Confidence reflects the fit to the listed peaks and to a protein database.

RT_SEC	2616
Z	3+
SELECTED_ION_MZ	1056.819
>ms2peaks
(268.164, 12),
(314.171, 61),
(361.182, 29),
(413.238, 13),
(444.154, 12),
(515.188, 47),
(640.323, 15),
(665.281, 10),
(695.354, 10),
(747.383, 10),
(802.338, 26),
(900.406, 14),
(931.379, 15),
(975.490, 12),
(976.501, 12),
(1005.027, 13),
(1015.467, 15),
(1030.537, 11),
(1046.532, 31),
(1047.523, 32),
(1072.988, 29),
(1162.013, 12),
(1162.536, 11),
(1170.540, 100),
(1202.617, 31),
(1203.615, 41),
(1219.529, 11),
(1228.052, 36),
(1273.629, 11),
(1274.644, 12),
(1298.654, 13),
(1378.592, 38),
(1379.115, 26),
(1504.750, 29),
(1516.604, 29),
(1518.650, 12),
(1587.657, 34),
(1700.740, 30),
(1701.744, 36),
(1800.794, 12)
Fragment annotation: 665.281 is y5; 802.338 is y6 +H; 931.379 is y7 +E; 1516.604 is y12; 1587.657 is y13 +A; 1700.740 is y14 +L; 900.406 is y15^2+ +V; 1170.540 is y20^2+; 1228.052 is y21^2+ +D; 314.171 is b3 +EAL; 413.238 is b4 +V; 515.188 is y8-NH3^2+; 1162.013 is y20-NH3^2+; 1219.529 is y21-NH3^2+; 695.354 is b6-H2O; 1701.744 is y14 13C
Ranked matches:
1. EALVNWDPVDQTVLANEQVDEHGC(+57.02)SWR with an M+1 precursor, probability 60%
2. EALVN(+0.98)WDPVDQTVLANEQVDEHGC(+57.02)SWR, probability 30%
The 1 Da shift has two readings: isotope or deamidation.
Source protein: Leucine--tRNA ligase, mitochondrial (LARS2, Q15031)
Protein positions: 202-228
Neutral mass: 3167.435 Da (M+1 peak)
Probably co-isolated: DPC(+57.02)AAPNEGFC(+57.02)SAGVQTEAGVADLTWVGER/3 at m/z 1055.47, with 361.182 is y3; 444.154 is b4; 975.490 is y8; 1202.617 is y11

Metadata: Organism(s): Homo sapiens. Recorded for this sample: run type: fraction series; strain: MHCC97H; material: cells; health: hepatocellular carcinoma; method: Q Exactive, data-dependent LC-MS/MS; fraction: fraction 2. The spectra were recorded with HCD fragmentation.